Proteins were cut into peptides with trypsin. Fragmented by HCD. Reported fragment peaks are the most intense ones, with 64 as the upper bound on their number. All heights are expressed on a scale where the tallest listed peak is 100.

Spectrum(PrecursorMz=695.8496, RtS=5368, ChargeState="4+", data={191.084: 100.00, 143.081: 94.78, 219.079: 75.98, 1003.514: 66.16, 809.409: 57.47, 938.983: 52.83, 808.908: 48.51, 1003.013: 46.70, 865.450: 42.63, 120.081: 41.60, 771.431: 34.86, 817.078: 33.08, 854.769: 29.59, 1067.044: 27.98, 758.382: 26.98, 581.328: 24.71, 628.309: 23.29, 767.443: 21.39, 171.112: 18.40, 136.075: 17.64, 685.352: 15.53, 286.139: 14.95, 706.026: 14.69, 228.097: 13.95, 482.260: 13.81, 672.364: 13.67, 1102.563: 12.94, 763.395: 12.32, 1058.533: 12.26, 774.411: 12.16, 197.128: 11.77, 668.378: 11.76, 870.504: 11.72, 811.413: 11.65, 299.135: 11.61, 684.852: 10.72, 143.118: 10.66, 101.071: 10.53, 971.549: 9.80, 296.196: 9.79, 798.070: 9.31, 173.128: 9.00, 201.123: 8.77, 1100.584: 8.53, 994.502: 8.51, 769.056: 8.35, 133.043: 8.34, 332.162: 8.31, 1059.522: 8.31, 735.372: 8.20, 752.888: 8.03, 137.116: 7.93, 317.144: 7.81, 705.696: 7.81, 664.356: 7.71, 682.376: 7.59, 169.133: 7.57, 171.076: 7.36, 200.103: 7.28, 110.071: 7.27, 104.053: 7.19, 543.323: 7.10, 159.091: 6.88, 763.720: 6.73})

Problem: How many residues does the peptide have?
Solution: It contains 25 residues.

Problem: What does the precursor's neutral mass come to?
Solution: By the relation M = (m/z − 1.00728) × 4, M is 2779.369 Da.

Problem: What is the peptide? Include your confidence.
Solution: SMIGSTAQQFLTFLSHRGEETGNIR (confidence 99%)

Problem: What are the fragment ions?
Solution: 191.08 is a2; 219.08 is b2; 1003.51 is y17^2 isotope; 809.41 is y14^2 isotope; 938.98 is y16^2; 808.91 is y14^2; 1003.01 is y17^2; 865.45 is y15^2; 120.08 is immonium F; 817.08 is y22^3; 854.77 is y23^3; 1067.04 is y18^2; 758.38 is y13^2; 628.31 is y11^2; 171.11 is IG internal; 685.35 is y12^2 isotope; 1102.56 is y19^2; 1058.53 is y18-NH3^2; 684.85 is y12^2; 143.12 is IG-CO internal; 101.07 is immonium Q; 798.07 is y21^3; 173.13 is LS-CO internal; 201.12 is LS internal; 994.50 is y17-NH3^2; 769.06 is y20^3; 332.16 is b3; 735.37 is y19^3; 317.14 is GSTA internal; 200.10 is AQ internal; 110.07 is immonium H; 104.05 is immonium M

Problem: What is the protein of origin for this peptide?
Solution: Phosphatidylinositol 3,4,5-trisphosphate 5-phosphatase 2 (INPPL1, O15357), residues 843 to 867.

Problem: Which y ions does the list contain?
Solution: y11, y12, y13, y14, y15, y16, y17, y18, y19, y20, y21, y22 and y23.

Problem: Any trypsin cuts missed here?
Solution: Count: 1. Location: after R17.